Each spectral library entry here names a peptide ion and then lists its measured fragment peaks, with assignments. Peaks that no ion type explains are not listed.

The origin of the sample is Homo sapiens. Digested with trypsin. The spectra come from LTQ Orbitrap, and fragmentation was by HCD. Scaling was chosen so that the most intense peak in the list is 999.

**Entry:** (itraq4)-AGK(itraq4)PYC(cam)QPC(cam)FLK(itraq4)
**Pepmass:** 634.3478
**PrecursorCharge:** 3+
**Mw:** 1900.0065
ProductMz  Relative annotation
  120.081       104    imm(F)
  133.043        82 imm(C(cam))
  136.076       102    imm(Y)
  291.217       999        y1
  403.247       208    b5(2+)
  404.302       507        y2
  404.731        64    y5(2+)
  483.263       170    b6(2+)
  517.375        67        a3
  545.371       201        b3
  547.291       234    b7(2+)
  547.793       252 b7(2+) iso1
  551.371       323        y3
  628.676        89 p-NH3(3+)
  711.402       141        y4
  808.454       275        y5
Match confidence: 0.90

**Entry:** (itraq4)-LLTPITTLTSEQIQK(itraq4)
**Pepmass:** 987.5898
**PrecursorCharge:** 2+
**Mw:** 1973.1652
ProductMz  Relative annotation
  145.108       260 whole tag
  183.149       111 int(PI-CO)
  211.144        60   int(PI)
  230.201        42        a1
  258.193       136        b1
  291.214       447        y1
  371.279        91        b2
  401.263       179    y2-H2O
  402.247       304    y2-NH3
  419.274       121        y2
  444.331        46        a3
  454.315       999    b3-H2O
  472.326        64        b3
  532.357       158        y3
  660.413        91        y4
  682.461        46        b5
Match confidence: 0.99

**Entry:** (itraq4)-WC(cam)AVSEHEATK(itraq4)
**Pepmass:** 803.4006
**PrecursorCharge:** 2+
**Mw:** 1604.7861
ProductMz  Relative annotation
  110.071        90    imm(H)
  145.109       590 whole tag
  291.215       999        y1
  331.188       125        b1
  374.251        56    y2-H2O
  392.263       331        y2
  463.224        71        a2
  463.300       436        y3
  491.220       113        b2
  562.256       267        b3
  592.342       129        y4
  633.328        64        a4
  661.324       168        b4
  729.404       175        y5
  730.343        52    b5-H2O
  794.394        54 p-H2O(2+)
Match confidence: 0.99